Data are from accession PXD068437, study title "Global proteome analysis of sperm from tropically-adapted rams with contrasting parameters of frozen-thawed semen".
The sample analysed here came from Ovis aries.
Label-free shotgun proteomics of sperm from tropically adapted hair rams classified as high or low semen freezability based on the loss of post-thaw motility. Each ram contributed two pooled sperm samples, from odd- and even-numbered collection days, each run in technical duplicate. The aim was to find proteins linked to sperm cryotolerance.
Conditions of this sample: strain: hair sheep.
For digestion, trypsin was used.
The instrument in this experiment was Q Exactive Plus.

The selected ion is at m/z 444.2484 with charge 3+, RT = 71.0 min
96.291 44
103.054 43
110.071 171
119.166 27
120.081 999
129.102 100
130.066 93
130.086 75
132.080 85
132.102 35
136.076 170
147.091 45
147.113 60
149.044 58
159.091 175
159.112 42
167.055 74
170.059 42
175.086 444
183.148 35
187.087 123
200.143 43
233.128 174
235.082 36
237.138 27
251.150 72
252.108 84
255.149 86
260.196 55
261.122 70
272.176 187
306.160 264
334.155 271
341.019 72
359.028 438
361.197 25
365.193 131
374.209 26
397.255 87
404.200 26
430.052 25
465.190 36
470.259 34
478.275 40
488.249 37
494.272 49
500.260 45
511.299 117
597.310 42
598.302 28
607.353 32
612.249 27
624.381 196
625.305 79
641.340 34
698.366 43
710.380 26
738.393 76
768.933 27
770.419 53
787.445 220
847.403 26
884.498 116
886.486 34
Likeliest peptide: FWIPYINHLK
Posterior probability: 0.99
Other contenders: none close
PTMs: none; Error: -0.0 ppm; Intensity explained: 61%; Backbone bonds with an ion: 8 of 9
Fragment annotation: y1 at 147.11, y2 at 260.20, y3 at 397.26, y4 at 511.30, y5 at 624.38, y6 at 787.45, y7 at 884.50, b2 at 334.16, y1-18 at 129.10, y1-17 at 130.09, y4-17 at 494.27, y5-17 at 607.35, y6-17 at 770.42, a2 at 306.16, int(PY-28) at 233.13, int(HL) at 251.15, int(NH) at 252.11, int(PY) at 261.12, int(INH) at 365.19, int(IPY) at 374.21, int(INHL) at 478.28, int(PYIN) at 488.25, int(PYINH) at 625.31, int(PYINHL) at 738.39, immonium H at 110.07, immonium F at 120.08, immonium Y at 136.08, immonium W at 159.09